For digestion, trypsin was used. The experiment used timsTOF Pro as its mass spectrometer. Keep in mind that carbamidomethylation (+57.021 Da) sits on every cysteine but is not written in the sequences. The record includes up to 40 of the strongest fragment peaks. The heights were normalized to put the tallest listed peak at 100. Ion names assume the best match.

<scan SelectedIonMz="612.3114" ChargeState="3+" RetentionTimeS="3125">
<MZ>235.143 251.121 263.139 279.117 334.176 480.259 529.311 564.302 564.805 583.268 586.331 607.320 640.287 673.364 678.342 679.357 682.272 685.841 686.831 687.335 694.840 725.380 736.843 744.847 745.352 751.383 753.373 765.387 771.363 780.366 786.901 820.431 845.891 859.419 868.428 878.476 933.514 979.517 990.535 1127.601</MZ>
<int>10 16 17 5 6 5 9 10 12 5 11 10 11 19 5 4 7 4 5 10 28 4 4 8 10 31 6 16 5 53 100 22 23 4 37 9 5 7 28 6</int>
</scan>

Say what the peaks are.
529.31 y5 | 586.33 y6 | 673.36 y7 | 820.43 y8 | 933.51 y9 | 990.54 y10 | 1127.60 y11 | 564.30 y11²⁺ | 694.84 y13²⁺ | 751.38 y14²⁺ | 786.90 y15²⁺ | 868.43 y16²⁺ | 263.14 b2 | 334.18 b3 | 685.84 y13-H2O²⁺ | 235.14 a2 | 564.81 y11²⁺+i

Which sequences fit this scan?
- VYAICTHGIFSGPAVSR (0.99)
Apparently also in the isolation window: FMADCPHTIGVEFGTR/3 at m/z 613.28, with 279.12 b2 | 480.26 y4 | 765.39 y7 | 878.48 y8 | 979.52 y9